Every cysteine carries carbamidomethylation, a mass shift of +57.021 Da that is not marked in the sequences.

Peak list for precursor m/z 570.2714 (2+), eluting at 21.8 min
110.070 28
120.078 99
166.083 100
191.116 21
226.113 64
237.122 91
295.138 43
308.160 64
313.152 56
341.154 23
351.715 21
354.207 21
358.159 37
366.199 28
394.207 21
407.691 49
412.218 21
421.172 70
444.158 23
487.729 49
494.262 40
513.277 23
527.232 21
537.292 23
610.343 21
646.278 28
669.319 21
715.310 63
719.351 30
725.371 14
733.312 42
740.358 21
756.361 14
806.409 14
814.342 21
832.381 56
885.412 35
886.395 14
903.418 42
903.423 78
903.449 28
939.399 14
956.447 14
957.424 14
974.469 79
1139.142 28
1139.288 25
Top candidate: FSADPQSVAAF
Estimated probability: 99%
Calculated monoisotopic mass: 1138.5295 Da
Share of listed intensity explained: 59%
Neutral mass: 1138.528 Da
Order not shown by the fragments: F1-D4, P5-Q6
Annotated peaks:
ion	m/z
y1	166.083
a1	120.078
y2	237.122
b10	974.469
b9	903.423
b4	421.172
y3	308.160
b7-H2O	715.310
internal-PQS	313.152
b8	832.381
internal-PQS-H2O	295.138
b7	733.312
y5	494.262
b9-H2O	885.412
y7	719.351
b6	646.278
internal-PQSV	412.218
b9-NH3	886.395
b10-H2O	956.447
b10-NH3	957.424

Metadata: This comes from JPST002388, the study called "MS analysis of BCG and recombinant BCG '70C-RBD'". Recorded for this sample: organism: Mycobacterium bovis BCG; medium: Sauton medium; extract: SDS-PAGE gel band, in-gel trypsin digest. The protease here was trypsin. Acquisition instrument: TripleTOF 5600.